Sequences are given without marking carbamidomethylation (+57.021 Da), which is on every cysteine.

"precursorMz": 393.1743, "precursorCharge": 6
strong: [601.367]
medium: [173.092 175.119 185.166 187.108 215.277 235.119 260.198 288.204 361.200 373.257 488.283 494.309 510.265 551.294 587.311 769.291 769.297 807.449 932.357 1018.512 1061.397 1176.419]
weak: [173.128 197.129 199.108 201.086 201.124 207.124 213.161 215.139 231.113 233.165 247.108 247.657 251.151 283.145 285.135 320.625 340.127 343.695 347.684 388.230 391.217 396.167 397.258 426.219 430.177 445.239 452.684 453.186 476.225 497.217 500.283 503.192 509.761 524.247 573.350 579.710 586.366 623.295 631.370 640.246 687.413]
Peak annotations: y2 +IK (260.198), y3 +H (397.258), y4 +P (494.309), y4++ (247.657), y5 +H (631.370), b3 +SDH (340.127), b4 +Y (503.192), b5 +H (640.246), b5++ (320.625), b6 +E (769.291), b7 +Y (932.357), b8 +E (1061.397), b9 +D (1176.419), y7-H2O++ (445.239), y8-H2O (1018.512), y8-H2O++ (509.761), b9-H2O++ (579.710)
Rank 1: SDHYHEYEDAAEEFHPHIK [almost certain]
Precursor mass error: -0.6 ppm
Share of listed intensity explained: 27%
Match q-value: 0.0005
Protein match: Calsequestrin (casq1a, A0A0R4IKE0)
Location: 180-198
Order not shown by the fragments: S1-H3, A10-F14, I18-K19

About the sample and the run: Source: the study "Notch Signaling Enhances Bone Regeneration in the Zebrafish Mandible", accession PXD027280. The sample comes from Danio rerio. Sample details: material: regenerating mandible tissue. The protease here was trypsin. Acquisition was done on Q Exactive HF. Note that fragments of known charge are reported as if singly charged.